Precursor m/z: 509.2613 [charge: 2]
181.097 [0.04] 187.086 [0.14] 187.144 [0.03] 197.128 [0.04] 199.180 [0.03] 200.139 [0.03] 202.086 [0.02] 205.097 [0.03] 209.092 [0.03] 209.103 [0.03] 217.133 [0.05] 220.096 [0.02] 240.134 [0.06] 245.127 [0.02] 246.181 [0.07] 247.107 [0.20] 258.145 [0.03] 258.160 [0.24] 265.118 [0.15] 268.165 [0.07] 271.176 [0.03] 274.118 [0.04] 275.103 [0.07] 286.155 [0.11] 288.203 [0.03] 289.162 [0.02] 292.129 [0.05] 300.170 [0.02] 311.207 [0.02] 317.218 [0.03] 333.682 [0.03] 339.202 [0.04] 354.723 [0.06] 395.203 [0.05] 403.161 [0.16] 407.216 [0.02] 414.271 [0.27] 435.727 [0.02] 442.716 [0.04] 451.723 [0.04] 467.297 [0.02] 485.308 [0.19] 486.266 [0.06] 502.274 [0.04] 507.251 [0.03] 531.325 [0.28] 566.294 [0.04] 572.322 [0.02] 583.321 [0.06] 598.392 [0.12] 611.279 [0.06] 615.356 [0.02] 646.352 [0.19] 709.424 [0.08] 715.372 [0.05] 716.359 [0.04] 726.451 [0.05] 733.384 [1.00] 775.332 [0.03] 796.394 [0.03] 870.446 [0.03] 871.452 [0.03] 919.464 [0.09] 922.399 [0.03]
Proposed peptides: {"FGFT(-18.01)PPNQK": "about even, 40%"}
Neutral mass: 1016.508 Da
Interpreted peaks: {"b2-H2O": 187.086, "y4": 486.266, "y5": 583.321, "y5-NH3": 566.294, "y6^2": 333.682, "b2": 205.097, "y2-NH3": 258.145, "y8": 870.446, "y7-NH3": 796.394, "y7^2": 407.216, "y8^2": 435.727}

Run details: The sample originates from Chlorobaculum tepidum TLS. Experimental condition: material: whole cell lysate; time: 20 hours post incubation. Protease used: trypsin. Fragmentation | HCD.